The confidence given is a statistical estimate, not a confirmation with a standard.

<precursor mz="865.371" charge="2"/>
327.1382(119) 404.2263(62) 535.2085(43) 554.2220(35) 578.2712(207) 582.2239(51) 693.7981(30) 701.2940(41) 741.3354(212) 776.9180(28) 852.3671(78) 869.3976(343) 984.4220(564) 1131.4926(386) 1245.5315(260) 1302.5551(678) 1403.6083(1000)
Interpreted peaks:
* 327.1382 = b2
* 404.2263 = y3
* 554.2220 = internal FDQY
* 578.2712 = y4
* 582.2239 = b5-NH3
* 693.7981 = y11-NH3++
* 741.3354 = y5
* 852.3671 = y6-NH3
* 869.3976 = y6
* 984.4220 = y7
* 1131.4926 = y8
* 1245.5315 = y9
* 1302.5551 = y10
* 1403.6083 = y11
ID: YYTGNFDQYC(+71.04)QTR (confidence 0.90)
Formula: C76H104N20O25S; Matched intensity: 97%; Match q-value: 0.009; From protein: ABC transporter F family member 1 (ABCF1, Q9FJH6); Residues the ladder does not order: Q11-R13

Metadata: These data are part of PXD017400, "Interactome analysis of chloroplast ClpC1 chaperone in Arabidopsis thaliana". Material from Arabidopsis thaliana was analysed. Conditions of this sample: material: rosette leaf, StrepTactin affinity eluate. Protein digestion was performed with trypsin. Acquired on Q Exactive.